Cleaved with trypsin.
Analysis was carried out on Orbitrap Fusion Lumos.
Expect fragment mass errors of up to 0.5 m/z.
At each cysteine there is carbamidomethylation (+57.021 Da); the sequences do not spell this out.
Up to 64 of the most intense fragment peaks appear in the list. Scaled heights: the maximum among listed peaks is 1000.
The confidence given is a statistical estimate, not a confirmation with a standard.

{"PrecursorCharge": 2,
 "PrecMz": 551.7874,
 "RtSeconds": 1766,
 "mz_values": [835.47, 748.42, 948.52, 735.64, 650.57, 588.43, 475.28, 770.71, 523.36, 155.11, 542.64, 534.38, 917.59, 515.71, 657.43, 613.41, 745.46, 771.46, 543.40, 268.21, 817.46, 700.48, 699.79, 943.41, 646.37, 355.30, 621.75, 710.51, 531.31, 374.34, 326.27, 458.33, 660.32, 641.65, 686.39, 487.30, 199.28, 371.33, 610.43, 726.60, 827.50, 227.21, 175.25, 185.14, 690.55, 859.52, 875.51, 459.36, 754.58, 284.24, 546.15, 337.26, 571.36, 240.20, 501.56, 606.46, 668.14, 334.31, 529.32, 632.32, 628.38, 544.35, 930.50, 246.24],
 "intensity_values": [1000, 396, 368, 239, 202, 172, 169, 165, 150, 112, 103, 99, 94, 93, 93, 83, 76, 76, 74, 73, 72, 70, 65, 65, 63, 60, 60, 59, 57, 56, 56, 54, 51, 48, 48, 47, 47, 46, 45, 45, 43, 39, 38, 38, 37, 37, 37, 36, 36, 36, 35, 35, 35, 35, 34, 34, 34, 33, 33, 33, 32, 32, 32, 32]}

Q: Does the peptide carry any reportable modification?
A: No modification to report.

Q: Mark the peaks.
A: b2 155.11 | y1 175.25 | a3 240.20 | y2 246.24 | b3 268.21 | b4-H2O 337.26 | b4 355.30 | y3 374.34 | y4-NH3 458.33 | y4 475.28 | a5 487.30 | y9++ 523.36 | precursor-H2O++ 542.64 | y5-NH3 571.36 | y5 588.43 | b6-H2O 610.43 | b6 628.38 | y6 748.42 | y7-H2O 817.46 | y7 835.47 | y8-H2O 930.50 | y8 948.52

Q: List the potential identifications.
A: GPLSCLTQAR [confident]

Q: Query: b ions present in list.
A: b2, b3, b4 and b6.

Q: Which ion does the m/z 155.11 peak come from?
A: Ion: b2. m/z: 155.11. Corresponds to the first 2 residues (GP), charge 1+.

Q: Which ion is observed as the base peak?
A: m/z 835.47 is assigned as y7, that is, the last 7 residues (SCLTQAR), charge 1+.